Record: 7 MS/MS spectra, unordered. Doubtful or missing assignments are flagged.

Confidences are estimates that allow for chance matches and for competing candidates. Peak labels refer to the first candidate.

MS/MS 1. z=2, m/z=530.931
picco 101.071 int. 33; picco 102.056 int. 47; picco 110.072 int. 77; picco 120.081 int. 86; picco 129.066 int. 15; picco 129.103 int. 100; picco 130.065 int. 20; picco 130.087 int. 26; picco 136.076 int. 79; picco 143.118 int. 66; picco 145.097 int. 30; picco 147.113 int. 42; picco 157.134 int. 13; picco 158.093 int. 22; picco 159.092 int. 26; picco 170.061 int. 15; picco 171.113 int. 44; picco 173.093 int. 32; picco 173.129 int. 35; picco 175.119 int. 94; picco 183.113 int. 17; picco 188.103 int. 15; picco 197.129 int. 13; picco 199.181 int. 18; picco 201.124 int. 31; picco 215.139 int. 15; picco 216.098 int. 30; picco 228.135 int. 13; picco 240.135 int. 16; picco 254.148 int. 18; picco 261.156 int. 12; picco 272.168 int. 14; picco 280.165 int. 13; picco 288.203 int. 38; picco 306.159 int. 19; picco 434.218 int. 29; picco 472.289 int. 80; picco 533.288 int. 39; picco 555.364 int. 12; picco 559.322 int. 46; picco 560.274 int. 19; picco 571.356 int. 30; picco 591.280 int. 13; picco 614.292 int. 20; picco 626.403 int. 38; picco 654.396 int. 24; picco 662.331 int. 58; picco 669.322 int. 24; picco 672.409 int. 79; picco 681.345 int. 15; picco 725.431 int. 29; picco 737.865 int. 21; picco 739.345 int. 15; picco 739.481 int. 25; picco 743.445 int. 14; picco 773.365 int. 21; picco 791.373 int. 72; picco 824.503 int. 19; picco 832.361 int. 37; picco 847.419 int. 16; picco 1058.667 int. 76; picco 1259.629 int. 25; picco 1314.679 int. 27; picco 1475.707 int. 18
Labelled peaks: none made
Candidate sequences: unassigned

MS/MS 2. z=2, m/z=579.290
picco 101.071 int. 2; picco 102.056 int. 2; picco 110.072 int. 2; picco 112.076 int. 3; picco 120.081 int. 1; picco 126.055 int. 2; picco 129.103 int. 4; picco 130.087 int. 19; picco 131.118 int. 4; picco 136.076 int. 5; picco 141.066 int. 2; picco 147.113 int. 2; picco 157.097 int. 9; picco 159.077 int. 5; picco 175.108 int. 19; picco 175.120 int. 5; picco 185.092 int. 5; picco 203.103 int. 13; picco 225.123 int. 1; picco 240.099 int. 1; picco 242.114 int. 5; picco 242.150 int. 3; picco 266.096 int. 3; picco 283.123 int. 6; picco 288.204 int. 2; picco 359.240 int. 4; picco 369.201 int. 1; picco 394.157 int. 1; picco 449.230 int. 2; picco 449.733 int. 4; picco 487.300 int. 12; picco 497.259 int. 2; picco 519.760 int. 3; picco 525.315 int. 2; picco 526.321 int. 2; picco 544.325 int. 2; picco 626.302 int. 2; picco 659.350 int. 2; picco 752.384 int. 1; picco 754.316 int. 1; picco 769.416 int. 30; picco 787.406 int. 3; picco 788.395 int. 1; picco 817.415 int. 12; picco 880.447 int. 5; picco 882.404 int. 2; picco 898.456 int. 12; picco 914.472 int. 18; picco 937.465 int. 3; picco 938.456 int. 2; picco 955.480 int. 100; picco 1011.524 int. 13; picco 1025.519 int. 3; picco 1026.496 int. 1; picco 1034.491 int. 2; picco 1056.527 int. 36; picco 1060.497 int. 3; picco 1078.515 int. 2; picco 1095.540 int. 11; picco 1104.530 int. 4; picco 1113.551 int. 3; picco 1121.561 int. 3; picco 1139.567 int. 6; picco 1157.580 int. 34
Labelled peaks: none made
Candidate sequences: none found

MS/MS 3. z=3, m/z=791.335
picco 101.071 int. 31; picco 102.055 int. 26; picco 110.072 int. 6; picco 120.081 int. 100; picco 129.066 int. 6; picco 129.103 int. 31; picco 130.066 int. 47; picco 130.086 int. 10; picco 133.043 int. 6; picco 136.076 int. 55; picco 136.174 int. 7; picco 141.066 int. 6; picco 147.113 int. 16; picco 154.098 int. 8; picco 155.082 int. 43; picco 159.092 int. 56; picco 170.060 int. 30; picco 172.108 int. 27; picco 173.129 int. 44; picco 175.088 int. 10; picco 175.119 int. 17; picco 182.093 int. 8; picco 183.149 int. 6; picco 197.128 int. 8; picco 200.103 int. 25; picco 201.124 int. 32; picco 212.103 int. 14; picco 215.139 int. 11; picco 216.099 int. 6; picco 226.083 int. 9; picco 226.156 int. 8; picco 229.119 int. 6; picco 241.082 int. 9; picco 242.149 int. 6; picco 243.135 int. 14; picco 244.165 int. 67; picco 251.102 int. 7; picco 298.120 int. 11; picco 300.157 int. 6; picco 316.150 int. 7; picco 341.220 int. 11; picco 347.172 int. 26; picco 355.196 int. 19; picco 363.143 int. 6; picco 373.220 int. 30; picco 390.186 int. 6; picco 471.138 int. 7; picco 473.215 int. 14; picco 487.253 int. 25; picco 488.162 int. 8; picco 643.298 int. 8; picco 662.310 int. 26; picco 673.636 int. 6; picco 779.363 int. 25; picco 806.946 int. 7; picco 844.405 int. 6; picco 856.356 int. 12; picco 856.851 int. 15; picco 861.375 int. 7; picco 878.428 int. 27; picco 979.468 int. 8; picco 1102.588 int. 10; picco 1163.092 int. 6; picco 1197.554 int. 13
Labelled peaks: none made
Candidate sequences: unidentified

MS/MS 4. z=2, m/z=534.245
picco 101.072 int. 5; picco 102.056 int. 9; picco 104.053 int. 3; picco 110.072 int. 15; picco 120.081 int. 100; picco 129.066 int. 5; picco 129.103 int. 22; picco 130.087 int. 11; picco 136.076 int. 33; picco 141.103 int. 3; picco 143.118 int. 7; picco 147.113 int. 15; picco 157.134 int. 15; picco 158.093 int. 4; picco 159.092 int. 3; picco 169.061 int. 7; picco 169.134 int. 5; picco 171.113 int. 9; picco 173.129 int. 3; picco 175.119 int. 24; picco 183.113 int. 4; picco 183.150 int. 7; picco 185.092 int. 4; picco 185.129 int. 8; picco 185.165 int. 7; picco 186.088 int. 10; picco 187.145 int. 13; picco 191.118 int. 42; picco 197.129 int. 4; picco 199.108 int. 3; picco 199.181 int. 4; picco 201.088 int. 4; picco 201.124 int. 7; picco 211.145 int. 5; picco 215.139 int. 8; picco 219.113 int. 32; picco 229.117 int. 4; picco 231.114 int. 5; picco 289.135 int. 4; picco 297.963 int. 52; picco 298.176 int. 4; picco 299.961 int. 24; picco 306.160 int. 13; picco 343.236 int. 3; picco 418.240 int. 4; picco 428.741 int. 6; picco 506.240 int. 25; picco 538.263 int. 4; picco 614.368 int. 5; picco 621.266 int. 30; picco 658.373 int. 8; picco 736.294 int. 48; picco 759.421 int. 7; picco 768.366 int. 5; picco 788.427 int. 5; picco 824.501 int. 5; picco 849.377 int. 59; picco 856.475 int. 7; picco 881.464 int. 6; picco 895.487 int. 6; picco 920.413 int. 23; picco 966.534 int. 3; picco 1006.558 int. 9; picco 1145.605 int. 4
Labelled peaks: none made
Candidate sequences: no reliable match

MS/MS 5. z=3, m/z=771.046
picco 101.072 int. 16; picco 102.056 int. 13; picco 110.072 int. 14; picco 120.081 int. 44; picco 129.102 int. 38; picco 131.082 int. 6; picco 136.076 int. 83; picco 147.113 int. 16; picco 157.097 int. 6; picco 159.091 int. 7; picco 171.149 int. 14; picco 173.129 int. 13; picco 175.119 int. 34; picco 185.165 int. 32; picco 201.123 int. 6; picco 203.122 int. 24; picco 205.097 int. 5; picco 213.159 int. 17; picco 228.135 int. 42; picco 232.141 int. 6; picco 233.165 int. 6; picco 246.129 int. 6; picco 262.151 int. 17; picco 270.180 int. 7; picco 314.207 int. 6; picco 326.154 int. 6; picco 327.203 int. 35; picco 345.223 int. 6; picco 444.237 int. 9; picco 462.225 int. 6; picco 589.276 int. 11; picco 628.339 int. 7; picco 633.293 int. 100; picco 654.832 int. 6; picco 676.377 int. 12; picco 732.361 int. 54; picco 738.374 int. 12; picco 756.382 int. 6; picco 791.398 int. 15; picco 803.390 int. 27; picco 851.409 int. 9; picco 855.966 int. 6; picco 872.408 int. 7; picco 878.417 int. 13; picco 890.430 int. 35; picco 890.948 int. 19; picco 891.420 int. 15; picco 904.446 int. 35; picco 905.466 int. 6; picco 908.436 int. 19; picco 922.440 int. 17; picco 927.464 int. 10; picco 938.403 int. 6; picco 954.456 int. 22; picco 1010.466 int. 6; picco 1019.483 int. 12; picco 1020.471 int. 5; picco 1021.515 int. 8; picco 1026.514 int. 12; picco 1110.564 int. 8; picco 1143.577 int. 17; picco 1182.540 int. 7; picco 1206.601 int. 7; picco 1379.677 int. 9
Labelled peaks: 851.409 y8, 908.436 y9 +G, 1021.515 y10 +L, 1143.577 b11, 159.091 y3-H2O 2+, 890.430 y9-H2O, 891.420 y9-NH3, 270.180 a3, 101.072 imm(Q), 102.056 imm(E), 120.081 imm(F)
Candidate sequences:
1. TPVNLFNTAQGM(ox)LGGQTTETKS: 60%
2. another sequence or form: 40%

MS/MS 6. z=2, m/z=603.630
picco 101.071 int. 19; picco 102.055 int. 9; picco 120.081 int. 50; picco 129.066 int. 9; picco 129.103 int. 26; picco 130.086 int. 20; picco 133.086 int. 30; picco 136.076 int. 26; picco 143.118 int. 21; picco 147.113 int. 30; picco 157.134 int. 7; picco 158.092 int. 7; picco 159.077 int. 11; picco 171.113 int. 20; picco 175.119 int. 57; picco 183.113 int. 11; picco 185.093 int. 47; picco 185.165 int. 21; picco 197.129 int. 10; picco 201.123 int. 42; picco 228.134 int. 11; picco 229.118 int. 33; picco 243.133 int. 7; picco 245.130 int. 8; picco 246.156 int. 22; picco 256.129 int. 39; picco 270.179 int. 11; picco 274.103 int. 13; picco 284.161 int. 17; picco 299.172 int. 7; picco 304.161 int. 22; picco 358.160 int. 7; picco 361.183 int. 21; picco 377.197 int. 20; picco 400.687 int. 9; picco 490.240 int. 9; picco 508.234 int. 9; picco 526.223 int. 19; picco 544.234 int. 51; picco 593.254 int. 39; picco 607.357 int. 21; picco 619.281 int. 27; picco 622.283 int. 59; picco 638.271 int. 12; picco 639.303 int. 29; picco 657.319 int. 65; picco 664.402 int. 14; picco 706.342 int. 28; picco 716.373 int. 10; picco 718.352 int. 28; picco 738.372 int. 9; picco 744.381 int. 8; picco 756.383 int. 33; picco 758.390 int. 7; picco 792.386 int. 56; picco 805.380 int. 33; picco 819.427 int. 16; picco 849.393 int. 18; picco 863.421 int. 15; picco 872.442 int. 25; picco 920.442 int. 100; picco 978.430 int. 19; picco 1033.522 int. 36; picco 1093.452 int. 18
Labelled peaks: none made
Candidate sequences: no confident match

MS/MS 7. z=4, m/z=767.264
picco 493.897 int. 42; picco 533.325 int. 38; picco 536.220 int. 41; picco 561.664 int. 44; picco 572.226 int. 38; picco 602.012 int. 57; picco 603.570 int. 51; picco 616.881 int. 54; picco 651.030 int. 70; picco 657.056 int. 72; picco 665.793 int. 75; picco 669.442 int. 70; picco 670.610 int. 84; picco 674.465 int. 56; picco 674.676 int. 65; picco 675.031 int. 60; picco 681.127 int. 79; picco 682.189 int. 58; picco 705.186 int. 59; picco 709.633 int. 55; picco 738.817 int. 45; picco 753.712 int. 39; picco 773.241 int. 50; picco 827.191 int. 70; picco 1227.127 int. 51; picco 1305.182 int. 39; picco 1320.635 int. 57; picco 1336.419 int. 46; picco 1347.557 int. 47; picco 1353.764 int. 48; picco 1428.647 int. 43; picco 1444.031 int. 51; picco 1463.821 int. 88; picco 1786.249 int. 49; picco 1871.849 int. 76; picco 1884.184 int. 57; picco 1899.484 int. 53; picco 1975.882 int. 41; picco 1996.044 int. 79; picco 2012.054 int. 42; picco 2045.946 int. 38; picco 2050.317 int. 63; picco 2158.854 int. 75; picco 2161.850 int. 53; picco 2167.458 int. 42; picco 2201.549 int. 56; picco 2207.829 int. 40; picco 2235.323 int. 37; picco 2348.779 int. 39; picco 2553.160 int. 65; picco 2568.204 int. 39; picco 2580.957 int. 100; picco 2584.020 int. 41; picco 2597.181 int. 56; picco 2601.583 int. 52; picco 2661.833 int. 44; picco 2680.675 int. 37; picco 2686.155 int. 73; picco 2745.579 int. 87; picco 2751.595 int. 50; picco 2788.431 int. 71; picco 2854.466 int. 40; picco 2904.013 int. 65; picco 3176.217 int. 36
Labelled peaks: none made
Candidate sequences: no peptide assigned

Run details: Species sampled: Trypanosoma brucei. The protease here was trypsin. The peptides were measured on Q Exactive. Peaks come from MaxQuant's processed lists, in which most multiply charged fragments are given as 1+.